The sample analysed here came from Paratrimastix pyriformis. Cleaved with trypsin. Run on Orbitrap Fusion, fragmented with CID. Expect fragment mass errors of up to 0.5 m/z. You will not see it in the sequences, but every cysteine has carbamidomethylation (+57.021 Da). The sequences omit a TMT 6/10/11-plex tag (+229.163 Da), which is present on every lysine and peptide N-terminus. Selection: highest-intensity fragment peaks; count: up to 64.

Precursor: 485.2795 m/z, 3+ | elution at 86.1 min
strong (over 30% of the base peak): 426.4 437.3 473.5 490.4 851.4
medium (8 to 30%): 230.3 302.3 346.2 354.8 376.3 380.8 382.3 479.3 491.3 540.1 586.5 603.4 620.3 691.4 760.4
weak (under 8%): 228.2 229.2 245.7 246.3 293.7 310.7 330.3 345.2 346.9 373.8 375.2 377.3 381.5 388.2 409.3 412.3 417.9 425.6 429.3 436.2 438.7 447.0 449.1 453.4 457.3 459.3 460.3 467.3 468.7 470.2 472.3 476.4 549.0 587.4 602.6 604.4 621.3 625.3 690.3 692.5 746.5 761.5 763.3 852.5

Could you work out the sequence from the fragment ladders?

The precursor sits at m/z 485.2795 with charge 3+, so the neutral mass is 1452.817 Da.

Series: y; read from: C-terminus; start: water plus a proton (19.018):
y1 376.3: +357.3 = K(+229.16)
y2 490.4: +114.1 = N
y3 603.4: +113.0 = L/I
MH+ exceeds the last y ion by 850.4, corresponding to a gap, not read here

We read the b series from the N-terminus, starting from a proton (1.007):
b? 457.3: +456.3 = a gap that may be A + R, or L/I + N, or Q + V, after taking off the terminal +229.16 (this step gives no order)
b? 620.3: +163.0 = Y
b? 691.4: +71.1 = A
b? 851.4: +160.0 = C(+57.02)
From the last b ion up to MH+ less water: 584.4 = a gap, not read here

Sequence with mass gaps: [456.3 Da]YACLNK. Leu and Ile weigh the same, so both are written L.

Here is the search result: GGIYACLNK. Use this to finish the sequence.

The gap of 456.3 is [TMT6plex]-GGI, calculated 456.290.
Its calculated mass is 1452.816 Da, and the precursor gives 1452.817.

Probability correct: 99%
Explained peaks: 245.7 = y2++; 346.2 = b5++; 376.3 = y1; 377.3 = y1 M+1; 382.3 = y4++; 426.4 = b6++; 429.3 = a3; 457.3 = b3; 472.3 = y2-H2O; 479.3 = precursor-H2O+++; 490.4 = y2; 491.3 = y2 M+1; 540.1 = b8++; 586.5 = y3-NH3; 587.4 = y3-NH3 M+1; 603.4 = y3; 604.4 = y3 M+1; 620.3 = b4; 621.3 = b4 M+1; 691.4 = b5; 692.5 = b5 M+1; 851.4 = b6; 852.5 = b6 M+1